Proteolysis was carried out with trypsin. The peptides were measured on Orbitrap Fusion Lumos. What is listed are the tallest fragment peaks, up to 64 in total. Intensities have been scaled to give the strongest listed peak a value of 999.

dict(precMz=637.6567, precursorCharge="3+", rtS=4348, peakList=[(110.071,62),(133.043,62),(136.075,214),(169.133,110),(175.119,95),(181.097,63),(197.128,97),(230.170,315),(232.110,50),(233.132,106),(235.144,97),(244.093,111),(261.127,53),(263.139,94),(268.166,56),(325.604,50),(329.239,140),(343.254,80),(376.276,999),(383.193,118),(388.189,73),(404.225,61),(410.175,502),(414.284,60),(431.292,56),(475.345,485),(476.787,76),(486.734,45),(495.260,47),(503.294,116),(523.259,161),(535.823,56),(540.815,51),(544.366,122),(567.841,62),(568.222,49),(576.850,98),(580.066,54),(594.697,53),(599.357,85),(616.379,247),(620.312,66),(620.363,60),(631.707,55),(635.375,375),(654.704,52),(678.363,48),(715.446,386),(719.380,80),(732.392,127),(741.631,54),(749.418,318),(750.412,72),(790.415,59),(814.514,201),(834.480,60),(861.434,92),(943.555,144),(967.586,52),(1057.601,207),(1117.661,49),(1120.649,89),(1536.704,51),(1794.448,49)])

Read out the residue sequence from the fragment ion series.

The neutral mass of the precursor (m/z 637.6567, 3+) is 1909.948 Da.

y series from the C-terminal end, starting value H2O + H+ (19.018):
y1 376.276: +357.258 = K(+229.16)
y2 475.345: +99.069 = V
y3 635.375: +160.030 = C(+57.02)
y4 749.418: +114.043 = N
From the last y ion up to MH+: 1161.54 = a gap of unknown composition

The b-ion series, read from the N-terminus, with a start of 1.007 (one proton):
b2 263.139: +262.132 = possibly V + Y
b3 410.175: +147.036 = M(+15.99)
b4 523.259: +113.084 = L/I
b5 620.312: +97.053 = P
b6 719.380: +99.068 = V
b7 790.415: +71.035 = A

Across the two ladders, b 790.415 to the complement of y 749.418: 372.13 = a gap of unknown composition

Partial sequence: <262.132>M(+15.99)LPVA<372.13>NC(+57.02)VK(+229.16). Any L could be I.

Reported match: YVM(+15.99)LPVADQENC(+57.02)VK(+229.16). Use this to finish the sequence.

262.132 Da is YV, whose residues add up to 262.132.
372.13 Da is DQE, whose residues add up to 372.128.
The peptide's calculated mass is 1909.948 Da.

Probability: 99%
What each peak is:
133.043 immonium C(cam)
136.075 immonium Y
169.133 PV-CO internal
197.128 PV internal
230.170 cleaved tag
233.132 M(+15.99)L-CO internal
235.144 a2
244.093 DQ internal
261.127 M(+15.99)L internal
263.139 b2
268.166 PVA internal
376.276 y1
383.193 PVAD internal
410.175 b3
475.345 y2
523.259 b4
620.312 b5
635.375 y3
719.380 b6
732.392 y4-NH3
749.418 y4
790.415 b7
861.434 y5-NH3